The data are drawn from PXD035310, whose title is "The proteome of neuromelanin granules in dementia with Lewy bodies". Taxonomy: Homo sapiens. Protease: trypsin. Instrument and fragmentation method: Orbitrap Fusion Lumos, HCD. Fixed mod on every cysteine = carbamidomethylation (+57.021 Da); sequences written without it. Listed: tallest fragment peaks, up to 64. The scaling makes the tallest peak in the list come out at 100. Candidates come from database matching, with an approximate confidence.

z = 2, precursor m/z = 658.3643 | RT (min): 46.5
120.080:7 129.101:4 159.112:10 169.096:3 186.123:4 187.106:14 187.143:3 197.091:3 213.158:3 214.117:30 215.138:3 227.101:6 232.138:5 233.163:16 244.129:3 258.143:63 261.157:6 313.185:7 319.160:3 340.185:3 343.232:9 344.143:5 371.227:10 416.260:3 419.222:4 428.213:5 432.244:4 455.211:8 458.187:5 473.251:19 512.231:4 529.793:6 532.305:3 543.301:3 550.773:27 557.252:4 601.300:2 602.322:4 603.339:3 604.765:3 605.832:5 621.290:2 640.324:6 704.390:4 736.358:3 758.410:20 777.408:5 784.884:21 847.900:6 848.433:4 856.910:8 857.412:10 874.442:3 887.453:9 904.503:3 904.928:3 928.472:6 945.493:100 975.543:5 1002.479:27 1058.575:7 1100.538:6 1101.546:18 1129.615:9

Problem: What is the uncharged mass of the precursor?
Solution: Mass (neutral) 1314.714 Da, computed as (m/z − 1.00728) × 2.

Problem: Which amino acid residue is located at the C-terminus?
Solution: It is lysine (K).

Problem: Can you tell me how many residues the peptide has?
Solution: It contains 14 residues.

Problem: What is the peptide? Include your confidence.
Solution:
1. SVALPASSALSANK (0.99)

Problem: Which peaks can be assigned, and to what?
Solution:
y2 261.157
y4 419.222
y5 532.305
y6 603.339
y8 777.408
y10 945.493
y10++ 473.251
y11 1058.575
y11++ 529.793
y12 1129.615
b2 187.106
b3 258.143
b4 371.227
y1-H2O 129.101
y2-NH3 244.129
y10-NH3 928.472
b2-H2O 169.096
a2 159.112
a4 343.232
Further peaks fit a co-eluting peptide: VNVDEVGGEALGR (2+, m/z 657.84): b2 214.117, y2 232.138, b3 313.185, y4 416.260, b4 428.213, b5 557.252, y6 602.322, y8 758.410, y9 887.453, y10 1002.479, y11 1101.546